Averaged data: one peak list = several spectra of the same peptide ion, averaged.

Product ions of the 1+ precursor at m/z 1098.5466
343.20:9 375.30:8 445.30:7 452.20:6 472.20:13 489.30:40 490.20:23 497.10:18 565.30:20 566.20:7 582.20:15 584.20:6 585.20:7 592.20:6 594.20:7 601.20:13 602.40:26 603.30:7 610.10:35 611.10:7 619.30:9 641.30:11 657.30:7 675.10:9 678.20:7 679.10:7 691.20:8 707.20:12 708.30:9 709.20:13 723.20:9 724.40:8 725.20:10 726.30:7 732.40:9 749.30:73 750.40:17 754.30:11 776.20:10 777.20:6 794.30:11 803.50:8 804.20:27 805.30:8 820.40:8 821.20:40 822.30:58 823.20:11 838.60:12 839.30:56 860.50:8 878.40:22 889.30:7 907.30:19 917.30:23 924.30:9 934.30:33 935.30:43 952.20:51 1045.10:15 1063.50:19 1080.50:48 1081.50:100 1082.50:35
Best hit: GYEFINDIK
Confidence: 0.99
Chemical formula: C51H75N11O16 | Theoretical neutral mass: 1097.5393 Da | Species: Escherichia coli | Order not shown by the fragments: G1-Y2, N6-D7
Peak identities: 489.30 is y4 | 497.10 is b4 | 582.20 is a5 | 592.20 is b5-H2O | 602.40 is y5 | 603.30 is y5 13C | 610.10 is b5 | 611.10 is b5 13C | 749.30 is y6 | 750.40 is y6 13C | 821.20 is b7-H2O | 822.30 is b7-NH3 | 823.20 is b7-NH3 13C | 839.30 is b7 | 878.40 is y7 | 924.30 is a8 | 934.30 is b8-H2O | 952.20 is b8 | 1080.50 is parent-H2O | 1081.50 is parent-NH3

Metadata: In terms of species, the sample is from Escherichia coli. Fragmentation was carried out by CID. Fragment masses are of low resolution, good to about 0.5 m/z.